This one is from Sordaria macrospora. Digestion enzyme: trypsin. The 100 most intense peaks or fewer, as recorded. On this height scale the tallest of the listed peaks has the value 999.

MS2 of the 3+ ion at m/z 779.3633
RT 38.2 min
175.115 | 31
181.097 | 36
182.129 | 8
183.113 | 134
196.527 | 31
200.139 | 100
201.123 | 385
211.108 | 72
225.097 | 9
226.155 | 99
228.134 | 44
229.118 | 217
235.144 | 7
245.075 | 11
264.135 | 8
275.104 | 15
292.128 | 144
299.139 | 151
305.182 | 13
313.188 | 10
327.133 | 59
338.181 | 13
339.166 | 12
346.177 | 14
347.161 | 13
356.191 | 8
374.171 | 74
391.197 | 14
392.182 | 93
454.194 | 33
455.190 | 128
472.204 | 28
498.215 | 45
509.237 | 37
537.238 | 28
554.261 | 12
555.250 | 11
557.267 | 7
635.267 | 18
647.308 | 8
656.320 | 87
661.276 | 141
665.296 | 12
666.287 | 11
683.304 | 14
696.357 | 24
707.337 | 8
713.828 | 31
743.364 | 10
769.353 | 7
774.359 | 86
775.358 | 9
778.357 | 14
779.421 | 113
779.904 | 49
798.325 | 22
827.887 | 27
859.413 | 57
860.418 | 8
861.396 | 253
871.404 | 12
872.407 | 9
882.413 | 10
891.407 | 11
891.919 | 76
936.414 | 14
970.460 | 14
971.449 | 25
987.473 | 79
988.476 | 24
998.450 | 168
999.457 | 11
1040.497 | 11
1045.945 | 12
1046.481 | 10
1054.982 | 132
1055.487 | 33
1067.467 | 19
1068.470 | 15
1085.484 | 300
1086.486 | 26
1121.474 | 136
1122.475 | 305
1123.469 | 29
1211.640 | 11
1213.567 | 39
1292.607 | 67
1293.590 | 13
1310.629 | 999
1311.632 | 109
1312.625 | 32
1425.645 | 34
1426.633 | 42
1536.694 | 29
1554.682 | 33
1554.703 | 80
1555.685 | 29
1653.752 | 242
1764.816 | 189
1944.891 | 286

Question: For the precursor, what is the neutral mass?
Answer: 2335.068 Da, obtained as 3 × (m/z − 1.00728).

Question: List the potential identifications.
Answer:
#1 EVYYQVEDPKSHSIYC[Carbamidomethyl]YR (firm)

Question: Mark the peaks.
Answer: y2 = 338.181, y3 = 498.215, y4 = 661.276, y5 = 774.359, y6 = 861.396, y7 = 998.450, y8 = 1085.484, y9 = 1213.567, y10 = 1310.629, y11 = 1425.645, y12 = 1554.703, y13 = 1653.752, y14++ = 891.407, y15 = 1944.891, b2 = 229.118, b3 = 392.182, b4 = 555.250, b5 = 683.304, y8-H2O = 1067.467, y10-H2O = 1292.607, y10-NH3 = 1293.590, y10-NH3++ = 647.308, y12-H2O = 1536.694, y14-NH3 = 1764.816, y14-H2O++ = 882.413, b2-H2O = 211.108, b3-H2O = 374.171, b4-H2O = 537.238, b5-H2O = 665.296, a2 = 201.123, int(QV-CO) = 200.139, int(SH) = 225.097, int(PK) = 226.155, int(QV) = 228.134, int(ED) = 245.075, int(YQ-CO) = 264.135, int(YQ) = 292.128, int(YY-CO) = 299.139, int(PKS) = 313.188, int(YY) = 327.133, int(YQV) = 391.197, int(YYQ) = 455.190, int(QVED) = 472.204, int(VYYQ) = 554.261, y5 isotope = 775.358, y7 isotope = 999.457, y8-H2O isotope = 1068.470, y8 isotope = 1086.486, y10 isotope = 1311.632, y10 2nd isotope = 1312.625

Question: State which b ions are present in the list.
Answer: b2, b3, b4 and b5.